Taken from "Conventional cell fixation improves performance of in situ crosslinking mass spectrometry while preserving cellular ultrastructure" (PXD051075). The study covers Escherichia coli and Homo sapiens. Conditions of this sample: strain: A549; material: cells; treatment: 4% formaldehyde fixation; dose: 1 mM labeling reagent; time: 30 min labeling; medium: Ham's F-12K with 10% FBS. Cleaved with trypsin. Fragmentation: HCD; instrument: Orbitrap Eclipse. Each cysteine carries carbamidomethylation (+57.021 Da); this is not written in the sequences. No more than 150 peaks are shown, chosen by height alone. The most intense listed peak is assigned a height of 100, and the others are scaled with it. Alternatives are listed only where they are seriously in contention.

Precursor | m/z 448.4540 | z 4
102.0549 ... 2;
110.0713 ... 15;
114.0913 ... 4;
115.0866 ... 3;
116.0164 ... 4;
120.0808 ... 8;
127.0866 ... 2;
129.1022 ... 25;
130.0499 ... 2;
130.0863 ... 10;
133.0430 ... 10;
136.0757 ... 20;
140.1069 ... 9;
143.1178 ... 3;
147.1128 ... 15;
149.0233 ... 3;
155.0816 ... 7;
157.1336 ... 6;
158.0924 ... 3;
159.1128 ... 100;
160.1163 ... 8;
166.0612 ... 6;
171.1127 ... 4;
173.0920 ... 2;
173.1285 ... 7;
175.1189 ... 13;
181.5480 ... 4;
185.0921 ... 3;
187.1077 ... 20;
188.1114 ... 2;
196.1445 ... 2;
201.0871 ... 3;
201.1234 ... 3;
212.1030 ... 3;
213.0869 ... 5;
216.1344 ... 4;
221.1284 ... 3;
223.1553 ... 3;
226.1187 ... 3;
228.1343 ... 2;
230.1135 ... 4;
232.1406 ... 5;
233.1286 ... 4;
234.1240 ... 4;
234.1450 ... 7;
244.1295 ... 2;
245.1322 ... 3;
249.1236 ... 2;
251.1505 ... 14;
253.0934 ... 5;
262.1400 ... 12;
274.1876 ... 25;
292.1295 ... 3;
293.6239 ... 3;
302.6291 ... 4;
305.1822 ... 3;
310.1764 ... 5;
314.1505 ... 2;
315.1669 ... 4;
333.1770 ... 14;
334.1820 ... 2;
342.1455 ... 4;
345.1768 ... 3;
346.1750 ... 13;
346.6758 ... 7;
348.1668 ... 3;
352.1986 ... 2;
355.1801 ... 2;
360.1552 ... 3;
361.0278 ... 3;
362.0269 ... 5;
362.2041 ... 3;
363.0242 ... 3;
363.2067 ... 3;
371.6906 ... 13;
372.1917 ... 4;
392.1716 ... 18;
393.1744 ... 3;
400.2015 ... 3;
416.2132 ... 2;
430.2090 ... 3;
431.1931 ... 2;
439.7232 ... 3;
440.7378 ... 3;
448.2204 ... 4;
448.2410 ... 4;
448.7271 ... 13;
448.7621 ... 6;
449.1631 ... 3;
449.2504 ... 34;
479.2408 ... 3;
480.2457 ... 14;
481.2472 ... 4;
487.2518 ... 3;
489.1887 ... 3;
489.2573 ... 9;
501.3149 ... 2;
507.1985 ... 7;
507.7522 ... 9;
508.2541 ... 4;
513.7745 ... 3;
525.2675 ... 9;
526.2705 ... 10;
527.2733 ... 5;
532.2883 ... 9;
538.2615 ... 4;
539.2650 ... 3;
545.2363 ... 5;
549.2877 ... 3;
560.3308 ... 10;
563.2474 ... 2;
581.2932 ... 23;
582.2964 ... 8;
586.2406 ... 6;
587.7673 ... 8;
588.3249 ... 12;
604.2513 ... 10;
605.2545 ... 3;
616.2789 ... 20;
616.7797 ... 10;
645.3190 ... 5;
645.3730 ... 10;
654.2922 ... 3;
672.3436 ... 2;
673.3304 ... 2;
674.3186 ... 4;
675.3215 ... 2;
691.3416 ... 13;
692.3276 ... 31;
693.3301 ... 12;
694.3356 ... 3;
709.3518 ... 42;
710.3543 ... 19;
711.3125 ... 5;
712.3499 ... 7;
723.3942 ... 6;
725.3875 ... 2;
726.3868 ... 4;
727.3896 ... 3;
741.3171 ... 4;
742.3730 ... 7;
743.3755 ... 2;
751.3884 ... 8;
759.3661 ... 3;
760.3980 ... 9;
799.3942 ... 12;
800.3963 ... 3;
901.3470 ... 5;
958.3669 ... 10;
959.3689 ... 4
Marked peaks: 175.1189 -> y1+ +R, 232.1406 -> y2+ +G, 392.1716 -> y3+ +C, 507.1985 -> y4+ +D, 604.2513 -> y5+ +P, 302.6291 -> y5++, 251.1505 -> b2+ +IH, 352.1986 -> b3+ +T, 538.2615 -> b5+ +GE, 158.0924 -> y1-NH3+, 489.1887 -> y4-H2O+, 586.2406 -> y5-H2O+, 293.6239 -> y5-H2O++, 223.1553 -> a2+, 102.0549 -> immonium E, 110.0713 -> immonium H, 133.0430 -> immonium C(cam), 136.0757 -> immonium Y, 393.1744 -> y3+ iso1, 605.2545 -> y5+ iso1
Peptide matches:
1) IHTGEKPYTCPDCGR, probability 0.99
PTMs: only the fixed ones
Chemical formula: C74H115N23O25S2
Protein: Zinc finger protein 787 (ZNF787, Q6DD87)
Location: 143-157
Observed mass: 1789.787 Da
Stretches of unproven order: I1-H2, G4-E5, K6-C10
Further peaks fit a co-eluting peptide: SKAEAESLYQSK, 3+, precursor 447.56. Ions: 147.1128 -> y1+, 216.1344 -> b2+, 234.1450 -> y2+, 362.2041 -> y3+, 416.2132 -> b4+, 487.2518 -> b5+, 525.2675 -> y4+, 725.3875 -> y6+